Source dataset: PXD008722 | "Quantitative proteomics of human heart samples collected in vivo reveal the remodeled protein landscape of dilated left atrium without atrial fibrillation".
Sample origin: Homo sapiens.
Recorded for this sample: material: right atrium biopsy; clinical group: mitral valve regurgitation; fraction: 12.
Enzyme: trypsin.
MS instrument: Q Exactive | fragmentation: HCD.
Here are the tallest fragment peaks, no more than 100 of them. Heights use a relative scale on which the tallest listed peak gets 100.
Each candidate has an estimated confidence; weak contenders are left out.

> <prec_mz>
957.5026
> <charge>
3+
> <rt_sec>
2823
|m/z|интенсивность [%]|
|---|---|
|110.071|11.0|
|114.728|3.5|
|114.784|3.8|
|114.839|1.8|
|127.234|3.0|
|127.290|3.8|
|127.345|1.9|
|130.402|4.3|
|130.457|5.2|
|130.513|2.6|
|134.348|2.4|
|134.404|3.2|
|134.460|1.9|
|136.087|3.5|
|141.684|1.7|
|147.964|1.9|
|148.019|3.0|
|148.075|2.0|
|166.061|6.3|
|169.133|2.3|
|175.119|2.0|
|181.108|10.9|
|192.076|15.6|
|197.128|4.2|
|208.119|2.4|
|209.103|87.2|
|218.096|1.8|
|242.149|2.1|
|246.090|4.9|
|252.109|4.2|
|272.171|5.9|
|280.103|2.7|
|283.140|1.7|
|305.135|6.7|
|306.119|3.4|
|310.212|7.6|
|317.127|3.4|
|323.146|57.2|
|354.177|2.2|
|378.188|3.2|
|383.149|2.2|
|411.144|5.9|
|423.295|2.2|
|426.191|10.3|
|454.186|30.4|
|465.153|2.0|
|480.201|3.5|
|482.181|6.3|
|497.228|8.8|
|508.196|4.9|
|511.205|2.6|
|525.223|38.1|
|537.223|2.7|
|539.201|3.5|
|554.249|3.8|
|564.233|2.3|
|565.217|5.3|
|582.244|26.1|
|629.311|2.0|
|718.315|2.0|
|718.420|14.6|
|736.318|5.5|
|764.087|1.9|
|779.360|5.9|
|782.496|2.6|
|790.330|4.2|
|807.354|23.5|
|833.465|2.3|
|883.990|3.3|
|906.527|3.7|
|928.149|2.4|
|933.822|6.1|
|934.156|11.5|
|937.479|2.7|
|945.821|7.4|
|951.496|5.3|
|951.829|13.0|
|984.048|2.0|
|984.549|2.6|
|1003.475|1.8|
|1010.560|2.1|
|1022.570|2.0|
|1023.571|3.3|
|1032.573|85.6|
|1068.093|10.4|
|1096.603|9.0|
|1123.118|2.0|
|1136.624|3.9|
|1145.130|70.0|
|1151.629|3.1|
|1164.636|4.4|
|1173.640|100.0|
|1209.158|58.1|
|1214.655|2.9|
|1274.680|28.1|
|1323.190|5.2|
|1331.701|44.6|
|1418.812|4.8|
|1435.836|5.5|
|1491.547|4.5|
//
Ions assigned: 175.119: y1 +R, 272.171: y2 +P, 782.496: y6, 1435.836: y12, 718.420: y12(2+), 833.465: y14(2+) +TE, 883.990: y15(2+) +T, 984.048: y17(2+) +VT, 1032.573: y18(2+) +P, 1068.093: y19(2+) +A, 1096.603: y20(2+) +G, 1145.130: y21(2+) +P, 1173.640: y22(2+) +G, 1209.158: y23(2+) +A, 1274.680: y24(2+) +M, 1331.701: y25(2+) +N, 933.822: y26(3+) +H, 209.103: b2 +AH, 323.146: b3 +N, 454.186: b4 +M, 525.223: b5 +A, 582.244: b6 +G, 736.318: b8 +PG, 807.354: b9 +A, 1003.475: b11 +PV, 1022.570: y8-NH3, 1418.812: y12-NH3, 1023.571: y18-H2O(2+), 1136.624: y21-NH3(2+), 1164.636: y22-H2O(2+), 1323.190: y25-NH3(2+), 305.135: b3-H2O, 306.119: b3-NH3, 508.196: b5-NH3, 564.233: b6-H2O, 565.217: b6-NH3, 718.315: b8-H2O, 790.330: b9-NH3, 181.108: a2, 426.191: a4, 497.228: a5, 554.249: a6, 779.360: a9, 951.496: p-H2O(3+), 951.829: p-NH3(3+), 169.133: int. PV-CO, 197.128: int. PV, 218.096: int. NM-CO, 242.149: int. LQ, 246.090: int. NM, 252.109: int. HN, 283.140: int. AGPG, 317.127: int. NMA, 383.149: int. HNM, 629.311: int. PVTTTE, 110.071: imm(H), 934.156: y26(3+) M+1, 984.549: y17(2+) M+1
Interpretation: AHNMAGPGAPVTTTEPVTVQEILQRPR
Estimated probability: 0.99
Elemental formula: C123H204N38O39S | Monoisotopic mass: 2869.4869 Da | Error: -0.3 ppm | Matched intensity: 85% | Bonds covered: 17 of 26 | Organism: Homo sapiens | Measured neutral mass: 2869.486 Da